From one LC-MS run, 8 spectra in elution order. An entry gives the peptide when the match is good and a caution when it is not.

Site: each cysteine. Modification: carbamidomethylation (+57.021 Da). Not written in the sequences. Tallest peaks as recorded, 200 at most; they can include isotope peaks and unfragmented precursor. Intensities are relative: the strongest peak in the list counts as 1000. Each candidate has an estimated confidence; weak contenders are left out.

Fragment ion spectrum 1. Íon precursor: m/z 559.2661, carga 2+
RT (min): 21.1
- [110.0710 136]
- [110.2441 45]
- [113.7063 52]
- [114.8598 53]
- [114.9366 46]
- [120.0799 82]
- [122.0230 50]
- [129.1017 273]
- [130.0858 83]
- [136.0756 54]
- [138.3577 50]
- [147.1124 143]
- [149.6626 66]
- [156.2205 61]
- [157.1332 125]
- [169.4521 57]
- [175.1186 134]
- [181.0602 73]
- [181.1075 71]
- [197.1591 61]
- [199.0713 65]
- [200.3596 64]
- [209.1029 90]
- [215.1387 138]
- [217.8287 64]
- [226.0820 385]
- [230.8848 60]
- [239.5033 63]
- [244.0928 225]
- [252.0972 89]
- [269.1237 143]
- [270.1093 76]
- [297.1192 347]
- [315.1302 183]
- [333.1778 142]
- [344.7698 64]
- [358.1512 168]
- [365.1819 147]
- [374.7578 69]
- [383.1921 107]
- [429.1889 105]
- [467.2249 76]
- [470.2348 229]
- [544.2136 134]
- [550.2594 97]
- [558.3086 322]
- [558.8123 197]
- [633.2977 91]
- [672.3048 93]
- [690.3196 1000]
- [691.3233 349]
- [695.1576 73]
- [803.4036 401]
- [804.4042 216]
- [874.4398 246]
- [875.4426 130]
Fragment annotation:
y(1) +K 147.11
y(3) +AD 333.18
y(4) +H 470.23
y(5) +Y 633.30
y(6) +G 690.32
y(7) +I 803.40
y(8) +A 874.44
b(2) +EN 244.09
b(3) +A 315.13
y(1)-H2O 129.10
y(1)-NH3 130.09
y(6)-H2O 672.30
b(2)-H2O 226.08
b(3)-H2O 297.12
b(5)-H2O 467.22
prec-H2O++ 550.26
internal HA-CO 181.11
internal HA 209.10
internal GYH 358.15
internal GYHA 429.19
Imm-H 110.07
Imm-Y 136.08
y(6) iso1 691.32
y(7) iso1 804.40
y(8) iso1 875.44
Suggested sequence: ENAIGYHADK
P(correct): 99%
Molecular formula: C48H72N14O17 | Error: -2.1 ppm | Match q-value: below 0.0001 | Neutral mass: 1116.518 Da

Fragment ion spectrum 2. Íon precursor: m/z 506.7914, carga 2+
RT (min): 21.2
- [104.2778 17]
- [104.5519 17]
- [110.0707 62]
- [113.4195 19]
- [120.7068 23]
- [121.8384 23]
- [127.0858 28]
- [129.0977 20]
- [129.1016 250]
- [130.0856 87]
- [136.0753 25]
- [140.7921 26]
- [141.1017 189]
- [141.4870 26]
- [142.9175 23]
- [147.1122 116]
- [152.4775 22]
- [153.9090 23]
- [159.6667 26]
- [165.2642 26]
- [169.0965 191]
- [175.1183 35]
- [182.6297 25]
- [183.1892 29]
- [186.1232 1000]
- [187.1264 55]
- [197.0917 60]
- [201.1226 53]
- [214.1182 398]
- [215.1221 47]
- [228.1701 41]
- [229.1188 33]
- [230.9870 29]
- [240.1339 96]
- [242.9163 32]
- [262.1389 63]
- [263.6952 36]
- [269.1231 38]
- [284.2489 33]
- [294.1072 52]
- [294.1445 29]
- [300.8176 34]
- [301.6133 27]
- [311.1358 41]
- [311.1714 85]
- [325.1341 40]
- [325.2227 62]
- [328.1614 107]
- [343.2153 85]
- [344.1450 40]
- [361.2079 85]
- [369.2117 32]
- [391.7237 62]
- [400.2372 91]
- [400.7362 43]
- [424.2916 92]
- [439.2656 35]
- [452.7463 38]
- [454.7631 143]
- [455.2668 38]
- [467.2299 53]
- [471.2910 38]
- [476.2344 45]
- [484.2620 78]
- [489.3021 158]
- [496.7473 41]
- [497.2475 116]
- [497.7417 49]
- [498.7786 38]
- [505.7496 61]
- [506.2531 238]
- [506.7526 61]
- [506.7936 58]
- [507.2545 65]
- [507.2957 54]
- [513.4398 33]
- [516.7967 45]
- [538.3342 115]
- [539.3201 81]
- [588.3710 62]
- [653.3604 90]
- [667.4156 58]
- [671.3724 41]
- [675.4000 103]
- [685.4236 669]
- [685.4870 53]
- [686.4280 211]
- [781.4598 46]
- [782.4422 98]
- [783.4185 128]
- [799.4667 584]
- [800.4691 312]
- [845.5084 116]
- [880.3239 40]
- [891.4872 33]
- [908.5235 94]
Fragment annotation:
y(1) +K 147.11
y(2) +D 262.14
y(3) +V 361.21
y(4) +K 489.30
y(5) +V 588.37
y(6) +P 685.42
y(6)++ 343.22
y(7) +N 799.47
y(7)++ 400.24
b(2) +NV 214.12
b(3) +N 328.16
y(1)-H2O 129.10
y(1)-NH3 130.09
y(4)-H2O 471.29
y(6)-H2O 667.42
y(7)-H2O 781.46
y(7)-NH3 782.44
y(7)-NH3++ 391.72
b(2)-NH3 197.09
b(3)-NH3 311.14
a(2) 186.12
prec++ 506.79
internal VK 228.17
internal VNP 311.17
internal PVK 325.22
internal PVKV 424.29
internal NPVK 439.27
internal PVKVD 539.32
a(2) iso1 187.13
b(2) iso1 215.12
y(7)++ iso1 400.74
prec++ iso1 507.30
y(6) iso1 686.43
y(7) iso1 800.47
Suggested sequence: NVNPVKVDK
P(correct): 99%
Molecular formula: C44H77N13O14 | Error: -3.0 ppm | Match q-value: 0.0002 | Neutral mass: 1011.568 Da

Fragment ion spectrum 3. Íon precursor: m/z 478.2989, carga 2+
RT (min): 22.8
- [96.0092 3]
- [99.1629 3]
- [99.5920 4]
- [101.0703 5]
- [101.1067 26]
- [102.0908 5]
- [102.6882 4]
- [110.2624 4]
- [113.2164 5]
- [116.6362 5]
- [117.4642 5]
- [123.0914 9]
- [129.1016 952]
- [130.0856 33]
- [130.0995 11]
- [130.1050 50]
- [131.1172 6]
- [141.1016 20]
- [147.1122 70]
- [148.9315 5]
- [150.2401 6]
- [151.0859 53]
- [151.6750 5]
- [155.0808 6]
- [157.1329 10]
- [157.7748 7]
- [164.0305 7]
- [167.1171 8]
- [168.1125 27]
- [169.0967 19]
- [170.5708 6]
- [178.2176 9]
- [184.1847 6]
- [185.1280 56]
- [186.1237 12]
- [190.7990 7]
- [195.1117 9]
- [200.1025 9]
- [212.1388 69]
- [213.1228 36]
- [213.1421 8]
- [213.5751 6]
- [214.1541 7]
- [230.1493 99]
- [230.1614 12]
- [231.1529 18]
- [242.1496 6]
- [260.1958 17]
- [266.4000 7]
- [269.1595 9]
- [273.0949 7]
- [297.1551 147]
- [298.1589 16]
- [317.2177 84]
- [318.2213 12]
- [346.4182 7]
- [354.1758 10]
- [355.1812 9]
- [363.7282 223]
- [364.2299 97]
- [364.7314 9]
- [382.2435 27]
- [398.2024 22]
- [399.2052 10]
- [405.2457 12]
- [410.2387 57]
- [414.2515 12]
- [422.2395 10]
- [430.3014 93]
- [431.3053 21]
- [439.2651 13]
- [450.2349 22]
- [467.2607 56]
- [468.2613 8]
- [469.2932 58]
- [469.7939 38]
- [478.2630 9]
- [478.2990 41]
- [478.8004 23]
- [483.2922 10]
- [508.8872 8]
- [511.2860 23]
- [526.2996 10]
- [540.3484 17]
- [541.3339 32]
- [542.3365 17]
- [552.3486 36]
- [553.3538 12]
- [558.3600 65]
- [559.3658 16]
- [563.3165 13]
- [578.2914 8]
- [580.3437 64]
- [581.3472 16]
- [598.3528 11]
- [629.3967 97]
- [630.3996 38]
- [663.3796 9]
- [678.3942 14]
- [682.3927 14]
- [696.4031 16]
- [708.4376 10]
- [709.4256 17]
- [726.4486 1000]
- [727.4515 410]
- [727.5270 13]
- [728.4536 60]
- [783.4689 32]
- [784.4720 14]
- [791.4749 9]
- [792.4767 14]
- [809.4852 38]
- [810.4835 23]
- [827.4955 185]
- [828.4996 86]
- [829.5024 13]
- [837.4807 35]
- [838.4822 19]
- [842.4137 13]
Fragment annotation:
y(1) +K 147.11
y(7) 726.45
y(7)++ 363.73
y(8) +T 827.50
y(8)++ 414.25
b(2) +KT 230.15
b(8) 809.49
b(8)++ 405.25
y(1)-H2O 129.10
y(1)-NH3 130.09
y(7)-H2O 708.44
y(7)-NH3 709.43
b(2)-H2O 212.14
b(2)-NH3 213.12
b(5)-H2O 467.26
b(7)-H2O 663.38
b(8)-H2O 791.47
a(1) 101.11
prec-H2O++ 469.29
prec++ 478.30
internal PP-CO 167.12
internal PP 195.11
y(1)-H2O iso1 130.11
b(2)-H2O iso1 213.14
b(2) iso1 231.15
y(7)++ iso1 364.23
y(7)++ iso2 364.73
b(5)-H2O iso1 468.26
prec-H2O++ iso1 469.79
prec++ iso1 478.80
y(7) iso1 727.45
y(7) iso2 728.45
b(8) iso1 810.48
y(8) iso1 828.50
y(8) iso2 829.50
Suggested sequence: KTASPPVKK
P(correct): 55%
Could also be: KTAPSPVKK - 30%
Neutral mass: 954.583 Da

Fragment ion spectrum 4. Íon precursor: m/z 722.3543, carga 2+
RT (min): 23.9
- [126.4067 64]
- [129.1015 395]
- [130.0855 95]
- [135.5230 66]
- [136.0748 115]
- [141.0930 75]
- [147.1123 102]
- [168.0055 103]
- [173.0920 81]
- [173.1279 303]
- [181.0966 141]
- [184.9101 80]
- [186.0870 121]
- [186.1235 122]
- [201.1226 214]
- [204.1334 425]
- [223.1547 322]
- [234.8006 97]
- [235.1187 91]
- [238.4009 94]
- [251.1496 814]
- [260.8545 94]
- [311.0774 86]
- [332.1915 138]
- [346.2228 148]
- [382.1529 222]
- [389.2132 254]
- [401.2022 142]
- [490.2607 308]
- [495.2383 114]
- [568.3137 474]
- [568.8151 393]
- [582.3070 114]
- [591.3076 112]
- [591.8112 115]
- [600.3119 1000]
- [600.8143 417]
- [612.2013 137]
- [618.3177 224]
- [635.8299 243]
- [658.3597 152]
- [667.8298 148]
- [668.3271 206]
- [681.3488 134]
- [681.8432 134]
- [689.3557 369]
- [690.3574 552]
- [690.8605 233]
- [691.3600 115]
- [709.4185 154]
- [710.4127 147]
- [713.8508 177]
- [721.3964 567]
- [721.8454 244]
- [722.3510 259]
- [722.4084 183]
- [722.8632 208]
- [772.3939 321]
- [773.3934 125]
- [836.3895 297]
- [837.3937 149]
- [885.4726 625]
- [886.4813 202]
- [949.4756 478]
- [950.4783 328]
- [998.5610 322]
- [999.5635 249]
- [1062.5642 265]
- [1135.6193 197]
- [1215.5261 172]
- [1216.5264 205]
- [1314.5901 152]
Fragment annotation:
y(1) +K 147.11
y(2) +G 204.13
y(3) +Q 332.19
y(4) +G 389.21
y(5) +T 490.26
y(7) +GA 618.32
y(8) +A 689.36
y(9) +M[Oxidation] 836.39
y(10) +L 949.48
y(11) +L 1062.56
y(12)++ +H 600.31
b(3) +M[Oxidation]PH 382.15
b(4) +L 495.24
y(1)-H2O 129.10
y(1)-NH3 130.09
y(2)-H2O 186.12
y(9)-CH4SO 772.39
y(10)-CH4SO 885.47
y(11)-CH4SO 998.56
y(12)-CH4SO 1135.62
y(12)-CH4SO++ 568.31
y(12)-H2O++ 591.31
b(2)-CH4SO 181.10
b(6)-CH4SO 691.36
prec-CH4SO++ 690.36
prec++ 722.35
y(12)-CH4SO++ iso1 568.82
y(12)-H2O++ iso1 591.81
y(12)++ iso1 600.81
prec-CH4SO++ iso1 690.86
y(9)-CH4SO iso1 773.39
y(9) iso1 837.39
y(10)-CH4SO iso1 886.48
y(10) iso1 950.48
y(11)-CH4SO iso1 999.56
Suggested sequence: M[Oxidation]PHLLM[Oxidation]AGATGQGK
P(correct): 99%
Molecular formula: C60H102N18O19S2 | Error: -4.8 ppm | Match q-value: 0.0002 | Neutral mass: 1442.694 Da

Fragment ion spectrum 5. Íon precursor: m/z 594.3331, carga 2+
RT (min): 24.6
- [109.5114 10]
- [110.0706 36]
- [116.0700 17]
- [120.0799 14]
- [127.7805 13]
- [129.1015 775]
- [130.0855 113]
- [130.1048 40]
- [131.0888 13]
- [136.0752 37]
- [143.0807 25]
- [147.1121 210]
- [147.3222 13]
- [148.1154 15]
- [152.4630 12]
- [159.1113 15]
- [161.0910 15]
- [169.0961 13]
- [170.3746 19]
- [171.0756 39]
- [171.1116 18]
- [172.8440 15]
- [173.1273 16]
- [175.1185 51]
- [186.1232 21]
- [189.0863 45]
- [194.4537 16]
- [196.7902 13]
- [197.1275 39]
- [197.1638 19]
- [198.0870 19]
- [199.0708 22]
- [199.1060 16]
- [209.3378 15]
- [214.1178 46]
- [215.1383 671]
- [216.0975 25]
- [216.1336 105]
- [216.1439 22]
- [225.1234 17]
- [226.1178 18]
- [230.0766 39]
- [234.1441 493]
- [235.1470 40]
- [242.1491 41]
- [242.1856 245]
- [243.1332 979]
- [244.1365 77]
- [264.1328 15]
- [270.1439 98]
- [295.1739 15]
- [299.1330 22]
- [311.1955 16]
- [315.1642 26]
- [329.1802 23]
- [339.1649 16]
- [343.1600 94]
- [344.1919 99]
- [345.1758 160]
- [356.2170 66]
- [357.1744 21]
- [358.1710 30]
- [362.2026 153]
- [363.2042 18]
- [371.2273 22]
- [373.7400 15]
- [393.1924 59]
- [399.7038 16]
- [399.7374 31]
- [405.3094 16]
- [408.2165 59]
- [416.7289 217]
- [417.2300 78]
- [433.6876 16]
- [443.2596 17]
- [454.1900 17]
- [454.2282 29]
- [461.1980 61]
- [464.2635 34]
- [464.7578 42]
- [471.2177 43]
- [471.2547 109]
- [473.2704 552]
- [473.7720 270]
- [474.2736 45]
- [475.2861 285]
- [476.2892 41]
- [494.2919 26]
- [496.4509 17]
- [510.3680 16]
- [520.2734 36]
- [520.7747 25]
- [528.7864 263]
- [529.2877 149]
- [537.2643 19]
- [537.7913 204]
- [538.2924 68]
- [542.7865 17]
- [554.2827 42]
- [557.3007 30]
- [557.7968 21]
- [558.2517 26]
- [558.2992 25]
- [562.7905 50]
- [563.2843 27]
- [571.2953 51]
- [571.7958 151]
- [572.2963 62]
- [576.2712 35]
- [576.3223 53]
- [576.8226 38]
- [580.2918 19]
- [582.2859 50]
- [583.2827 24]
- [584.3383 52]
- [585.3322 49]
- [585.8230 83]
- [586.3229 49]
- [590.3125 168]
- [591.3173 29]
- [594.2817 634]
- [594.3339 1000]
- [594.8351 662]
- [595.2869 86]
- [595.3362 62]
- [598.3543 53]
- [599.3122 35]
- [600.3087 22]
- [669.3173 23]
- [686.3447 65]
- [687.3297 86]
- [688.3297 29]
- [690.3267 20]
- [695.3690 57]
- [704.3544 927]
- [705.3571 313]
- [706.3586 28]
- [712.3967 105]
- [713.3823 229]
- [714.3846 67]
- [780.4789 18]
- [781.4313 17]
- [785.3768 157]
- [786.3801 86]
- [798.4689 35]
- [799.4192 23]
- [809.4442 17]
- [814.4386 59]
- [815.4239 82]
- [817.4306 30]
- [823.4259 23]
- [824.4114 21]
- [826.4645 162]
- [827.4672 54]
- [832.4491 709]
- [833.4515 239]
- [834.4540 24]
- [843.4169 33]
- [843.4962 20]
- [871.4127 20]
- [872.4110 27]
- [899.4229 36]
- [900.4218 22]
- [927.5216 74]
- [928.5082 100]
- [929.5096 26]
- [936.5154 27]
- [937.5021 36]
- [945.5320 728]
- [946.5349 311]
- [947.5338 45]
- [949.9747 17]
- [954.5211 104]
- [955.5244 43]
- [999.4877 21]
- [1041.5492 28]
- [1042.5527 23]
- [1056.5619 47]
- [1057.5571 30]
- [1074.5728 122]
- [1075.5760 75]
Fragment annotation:
y(1) +K 147.11
y(2) +S 234.14
y(3) +Q 362.20
y(4) +I 475.29
y(5) +D 590.31
y(6) +N 704.35
y(7) +K 832.45
y(7)++ 416.73
y(8) +L 945.53
y(8)++ 473.27
y(9) +E 1074.57
y(9)++ 537.79
b(2) +LE 243.13
b(3) +L 356.22
b(5) +KN 598.35
b(6) +D 713.38
b(7) +I 826.46
b(8) +Q 954.52
b(9) +S 1041.55
y(1)-H2O 129.10
y(1)-NH3 130.09
y(2)-H2O 216.13
y(3)-H2O 344.19
y(3)-NH3 345.18
y(6)-H2O 686.34
y(6)-NH3 687.33
y(7)-H2O 814.44
y(7)-NH3 815.42
y(7)-NH3++ 408.22
y(8)-H2O 927.52
y(8)-NH3 928.51
y(8)-H2O++ 464.26
y(8)-NH3++ 464.76
y(9)-H2O 1056.56
y(9)-H2O++ 528.79
b(2)-H2O 225.12
b(6)-H2O 695.37
b(7)-NH3 809.44
b(8)-H2O 936.52
b(8)-NH3 937.50
a(2) 215.14
a(7) 798.47
prec-H2O++ 585.33
prec-NH3++ 585.82
prec++ 594.33
internal QS-H2O 198.09
internal QS 216.10
internal ND 230.08
internal IQ 242.15
internal LK 242.19
internal IQS 329.18
internal NDI 343.16
internal DIQ 357.17
internal KND 358.17
internal ELK 371.23
internal NDIQ 471.22
internal LKND 471.25
y(1)-H2O iso1 130.10
y(1)-NH3 iso1 131.09
y(1) iso1 148.12
a(2) iso1 216.14
y(2) iso1 235.15
b(2) iso1 244.14
y(3) iso1 363.20
y(7)++ iso1 417.23
y(8)++ iso1 473.77
y(8)++ iso2 474.27
y(4) iso1 476.29
y(9)-H2O++ iso1 529.29
y(9)++ iso1 538.29
prec-NH3++ iso1 586.32
y(5) iso1 591.32
prec++ iso1 594.84
prec++ iso2 595.34
y(6)-NH3 iso1 688.33
y(6) iso1 705.36
y(6) iso2 706.36
b(6) iso1 714.38
b(7) iso1 827.47
y(7) iso1 833.45
y(7) iso2 834.45
y(8)-NH3 iso1 929.51
y(8) iso1 946.53
y(8) iso2 947.53
b(8) iso1 955.52
b(9) iso1 1042.55
y(9)-H2O iso1 1057.56
y(9) iso1 1075.58
Suggested sequence: LELKNDIQSK
P(correct): 99%
Molecular formula: C51H90N14O18 | Error: -3.5 ppm | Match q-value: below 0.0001 | Neutral mass: 1186.652 Da

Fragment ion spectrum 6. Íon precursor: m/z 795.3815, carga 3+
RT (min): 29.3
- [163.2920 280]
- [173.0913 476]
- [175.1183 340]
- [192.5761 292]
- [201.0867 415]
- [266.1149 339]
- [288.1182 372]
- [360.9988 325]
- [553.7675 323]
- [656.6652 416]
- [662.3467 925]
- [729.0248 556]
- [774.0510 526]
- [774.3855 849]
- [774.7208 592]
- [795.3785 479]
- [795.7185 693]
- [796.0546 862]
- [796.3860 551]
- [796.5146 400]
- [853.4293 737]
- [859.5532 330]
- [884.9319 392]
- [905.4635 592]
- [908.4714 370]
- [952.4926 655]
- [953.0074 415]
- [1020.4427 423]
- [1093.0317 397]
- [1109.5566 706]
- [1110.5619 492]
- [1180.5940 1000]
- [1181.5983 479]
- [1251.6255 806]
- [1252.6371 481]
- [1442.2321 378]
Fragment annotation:
y(1) +R 175.12
y(6) 662.35
y(8) +DK 905.46
y(10) +GF 1109.56
y(11) +A 1180.59
y(12) +A 1251.63
y(16)++ 884.93
b(2) +AE 201.09
b(3) +S 288.12
a(2) 173.09
prec-CH4SO+++ 774.05
prec+++ 795.38
prec-CH4SO+++ iso1 774.39
prec-CH4SO+++ iso2 774.72
prec+++ iso1 795.72
prec+++ iso2 796.05
prec+++ iso3 796.39
y(10) iso1 1110.56
y(11) iso1 1181.60
y(12) iso1 1252.64
Suggested sequence: AESEAKM[Oxidation]EQLAAGFDKTESGLR
P(correct): 90%
Molecular formula: C99H162N28O38S | Error: -4.1 ppm | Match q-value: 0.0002 | Neutral mass: 2383.123 Da

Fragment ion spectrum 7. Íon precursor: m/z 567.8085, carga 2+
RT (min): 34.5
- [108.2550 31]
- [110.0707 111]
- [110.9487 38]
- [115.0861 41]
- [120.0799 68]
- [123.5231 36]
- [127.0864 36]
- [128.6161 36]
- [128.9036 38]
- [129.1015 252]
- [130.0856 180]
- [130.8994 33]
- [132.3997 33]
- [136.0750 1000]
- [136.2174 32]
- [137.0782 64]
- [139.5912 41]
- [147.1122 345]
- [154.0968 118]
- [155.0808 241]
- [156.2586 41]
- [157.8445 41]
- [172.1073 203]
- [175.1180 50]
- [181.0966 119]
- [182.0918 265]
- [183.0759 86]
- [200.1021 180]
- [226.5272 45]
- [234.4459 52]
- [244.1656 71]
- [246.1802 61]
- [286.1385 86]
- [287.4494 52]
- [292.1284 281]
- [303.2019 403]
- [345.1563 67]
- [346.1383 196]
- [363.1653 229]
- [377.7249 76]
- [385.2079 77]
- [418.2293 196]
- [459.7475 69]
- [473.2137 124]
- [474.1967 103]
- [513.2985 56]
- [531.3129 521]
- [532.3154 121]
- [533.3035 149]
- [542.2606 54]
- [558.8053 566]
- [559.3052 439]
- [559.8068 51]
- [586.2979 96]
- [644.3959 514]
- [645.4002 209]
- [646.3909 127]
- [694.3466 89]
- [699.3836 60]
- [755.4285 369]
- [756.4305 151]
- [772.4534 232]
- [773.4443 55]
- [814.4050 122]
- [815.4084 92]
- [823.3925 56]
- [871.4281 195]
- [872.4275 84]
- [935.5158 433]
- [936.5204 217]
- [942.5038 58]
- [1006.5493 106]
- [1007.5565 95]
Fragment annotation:
y(1) +K 147.11
y(2) +V 246.18
y(3) +G 303.20
y(4) +D 418.23
y(5) +L 531.31
y(6) +I 644.40
y(7) +Q 772.45
y(8) +Y 935.52
y(9) +A 1006.55
b(2) +QA 200.10
b(3) +Y 363.17
y(1)-H2O 129.10
y(1)-NH3 130.09
y(5)-H2O 513.30
y(7)-NH3 755.43
y(7)-H2O++ 377.72
y(8)-NH3++ 459.75
b(2)-H2O 182.09
b(2)-NH3 183.08
b(3)-H2O 345.16
b(3)-NH3 346.14
b(4)-H2O 473.21
b(4)-NH3 474.20
b(5)-H2O 586.30
b(6)-H2O 699.38
b(7)-H2O 814.41
b(8)-H2O 871.43
a(2) 172.11
prec-H2O++ 558.81
internal LDG 286.14
internal YQ 292.13
internal LDGV 385.21
Imm-Y 136.08
Imm-Y iso1 137.08
y(5) iso1 532.32
prec-H2O++ iso1 559.31
prec-H2O++ iso2 559.81
y(6) iso1 645.40
y(7)-NH3 iso1 756.43
b(7)-H2O iso1 815.41
b(8)-H2O iso1 872.43
y(8) iso1 936.52
y(9) iso1 1007.56
Suggested sequence: QAYQILDGVK
P(correct): 99%
Molecular formula: C51H83N13O16 | Error: -5.0 ppm | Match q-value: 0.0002 | Neutral mass: 1133.602 Da

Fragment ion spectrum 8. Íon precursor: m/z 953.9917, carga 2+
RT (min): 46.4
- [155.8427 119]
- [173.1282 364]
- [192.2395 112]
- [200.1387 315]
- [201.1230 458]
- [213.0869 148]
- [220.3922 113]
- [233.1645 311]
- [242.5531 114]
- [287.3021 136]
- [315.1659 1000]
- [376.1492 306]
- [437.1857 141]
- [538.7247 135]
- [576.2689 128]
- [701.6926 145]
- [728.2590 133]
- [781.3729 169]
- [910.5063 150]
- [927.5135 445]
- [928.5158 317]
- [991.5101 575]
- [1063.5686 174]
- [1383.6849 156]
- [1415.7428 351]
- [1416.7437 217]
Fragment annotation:
y(7) 781.37
y(9) +PL 991.51
b(2) +TV 201.12
b(3) +N 315.17
y(9)-CH4SO 927.51
y(13)-CH4SO 1415.74
a(2) 173.13
internal PD 213.09
internal PDY 376.15
y(9)-CH4SO iso1 928.52
y(13)-CH4SO iso1 1416.74
Suggested sequence: TVNLPDYIPLSM[Oxidation]SAIEK
P(correct): 90%
Molecular formula: C85H139N19O28S | Error: -3.6 ppm | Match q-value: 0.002 | Neutral mass: 1905.969 Da

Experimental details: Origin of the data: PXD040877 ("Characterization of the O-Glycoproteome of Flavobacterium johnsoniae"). Species sampled: Flavobacterium johnsoniae UW101. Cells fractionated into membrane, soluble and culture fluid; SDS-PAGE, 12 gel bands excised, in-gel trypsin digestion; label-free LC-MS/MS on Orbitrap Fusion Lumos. The sample: strain: UW101; extract: SDS-PAGE gel bands, trypsin digest. Digest: trypsin. Recorded on Orbitrap Fusion Lumos.